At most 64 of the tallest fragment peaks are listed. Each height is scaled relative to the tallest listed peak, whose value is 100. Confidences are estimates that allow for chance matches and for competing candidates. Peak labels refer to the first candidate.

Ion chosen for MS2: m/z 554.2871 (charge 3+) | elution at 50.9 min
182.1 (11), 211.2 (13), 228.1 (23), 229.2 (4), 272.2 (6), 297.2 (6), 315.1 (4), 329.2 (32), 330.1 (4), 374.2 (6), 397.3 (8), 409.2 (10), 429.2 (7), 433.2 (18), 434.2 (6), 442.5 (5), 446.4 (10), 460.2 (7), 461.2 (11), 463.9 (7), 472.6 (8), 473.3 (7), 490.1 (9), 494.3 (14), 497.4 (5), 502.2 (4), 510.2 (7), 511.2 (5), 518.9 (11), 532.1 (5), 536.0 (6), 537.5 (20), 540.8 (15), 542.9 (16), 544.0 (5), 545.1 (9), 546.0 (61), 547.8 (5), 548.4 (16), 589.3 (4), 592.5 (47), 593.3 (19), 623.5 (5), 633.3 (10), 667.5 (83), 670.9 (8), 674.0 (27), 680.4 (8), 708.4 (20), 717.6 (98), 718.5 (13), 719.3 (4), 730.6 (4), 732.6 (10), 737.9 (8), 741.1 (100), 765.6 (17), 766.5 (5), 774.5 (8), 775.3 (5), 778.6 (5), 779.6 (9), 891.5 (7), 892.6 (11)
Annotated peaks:
mz,ion
272.2,y2+ +PR
409.2,y3+ +H
593.3,y5+ +AL
680.4,y6+ +S
397.3,y7++ +I
518.9,y9++ +QD
592.5,y10++ +F
674.0,y11++ +Y
717.6,y12++ +S
774.5,y13++ +N
228.1,b2+ +LN
315.1,b3+ +S
708.4,y12-H2O++
765.6,y13-H2O++
211.2,b2-NH3+
460.2,b4-H2O+
461.2,b4-NH3+
548.4,prec-H2O+++
Potential peptides:
1. LNSYFQDISALHPR 0.99
Modifications: none
Matched intensity: 37%
Bonds covered: 10 of 13
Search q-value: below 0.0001
Neutral mass: 1659.839 Da

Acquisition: Sample: Cutibacterium granulosum DSM 20700. The enzyme used for digestion was trypsin. Spectra were acquired by CID fragmentation; the instrument was Orbitrap Fusion Lumos. Fragment m/z values are accurate only to about 0.5.